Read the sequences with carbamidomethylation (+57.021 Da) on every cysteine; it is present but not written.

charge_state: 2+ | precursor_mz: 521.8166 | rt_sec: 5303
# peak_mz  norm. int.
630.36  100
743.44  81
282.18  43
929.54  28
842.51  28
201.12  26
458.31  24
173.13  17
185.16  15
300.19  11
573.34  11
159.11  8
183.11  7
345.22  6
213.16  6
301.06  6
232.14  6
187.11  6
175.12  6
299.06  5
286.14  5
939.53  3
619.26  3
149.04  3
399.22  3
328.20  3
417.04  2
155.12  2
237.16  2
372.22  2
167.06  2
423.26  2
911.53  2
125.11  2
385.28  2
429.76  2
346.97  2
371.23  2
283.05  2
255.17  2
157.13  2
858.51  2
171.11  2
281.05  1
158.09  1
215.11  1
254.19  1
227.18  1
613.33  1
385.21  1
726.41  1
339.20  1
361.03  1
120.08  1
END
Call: LSVLGDILGR
Match probability: 99%
Elemental formula: C46H83N13O14
Precursor error: +0.4 ppm
Bond coverage: 9 of 9
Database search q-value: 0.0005
Observed mass: 1041.619 Da
Residues the ladder does not order: none
Fragment matches:
  158.09 y1-NH3
  159.11 SV-CO internal
  171.11 LG internal
  173.13 a2
  175.12 y1
  183.11 b2-H2O
  185.16 VL-CO internal
  187.11 SV internal
  201.12 b2
  213.16 VL internal
  215.11 y2-NH3
  227.18 IL internal
  232.14 y2
  282.18 b3-H2O
  286.14 LGD internal
  300.19 b3
  328.20 y3-NH3
  345.22 y3
  372.22 y7²⁺
  385.21 VLGD internal
  399.22 LGDI internal
  458.31 y4
  573.34 y5
  613.33 y6-NH3
  630.36 y6
  726.41 y7-NH3
  743.44 y7
  842.51 y8
  911.53 y9-H2O
  929.54 y9

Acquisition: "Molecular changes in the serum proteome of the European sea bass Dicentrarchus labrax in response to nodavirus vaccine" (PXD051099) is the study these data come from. Origin (species): Dicentrarchus labrax. Experimental condition: material: blood serum. Proteins were digested with trypsin. Note that the instrument was Orbitrap Exploris 480.